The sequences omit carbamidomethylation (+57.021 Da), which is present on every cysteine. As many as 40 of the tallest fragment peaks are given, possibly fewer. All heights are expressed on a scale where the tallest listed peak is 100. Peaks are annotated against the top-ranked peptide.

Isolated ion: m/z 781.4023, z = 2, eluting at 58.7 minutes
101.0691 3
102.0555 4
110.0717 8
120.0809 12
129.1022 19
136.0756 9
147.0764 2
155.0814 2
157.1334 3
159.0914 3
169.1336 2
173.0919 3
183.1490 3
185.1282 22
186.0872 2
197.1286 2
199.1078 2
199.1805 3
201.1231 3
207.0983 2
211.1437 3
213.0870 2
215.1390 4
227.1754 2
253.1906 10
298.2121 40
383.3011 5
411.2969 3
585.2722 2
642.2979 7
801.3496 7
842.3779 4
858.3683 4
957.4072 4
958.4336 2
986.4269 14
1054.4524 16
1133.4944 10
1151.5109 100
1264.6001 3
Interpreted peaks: {"y5": 585.2722, "y6 +G": 642.2979, "y8 +AE": 842.3779, "y9 +D": 957.4072, "y10 +P": 1054.4524, "y11 +P": 1151.5109, "y12 +L": 1264.6001, "b2 +LA": 185.1282, "b3 +L": 298.2121, "b4 +L": 411.2969, "y11-H2O": 1133.4944, "a2": 157.1334, "a4": 383.3011, "GP internal": 155.0814, "LP-CO internal": 183.1490, "GQ internal": 186.0872, "LL-CO internal": 199.1805, "LP internal": 211.1437, "PD internal": 213.0870, "LL internal": 227.1754, "immonium E": 102.0555, "immonium H": 110.0717, "immonium F": 120.0809}
Top hit: LALLPPDAEGPHGQF [very high, 99%]
Theoretical neutral mass: 1560.7936 Da | Matched intensity: 74% | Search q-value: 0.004 | Neutral mass: 1560.790 Da | Residues the ladder does not order: L1-A2, A8-E9, P11-F15

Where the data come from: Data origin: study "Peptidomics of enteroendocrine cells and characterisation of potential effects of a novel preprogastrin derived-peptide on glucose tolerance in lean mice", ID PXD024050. Species: Mus musculus. Protease treatment was omitted before the peptides were measured. The instrument was Q Exactive.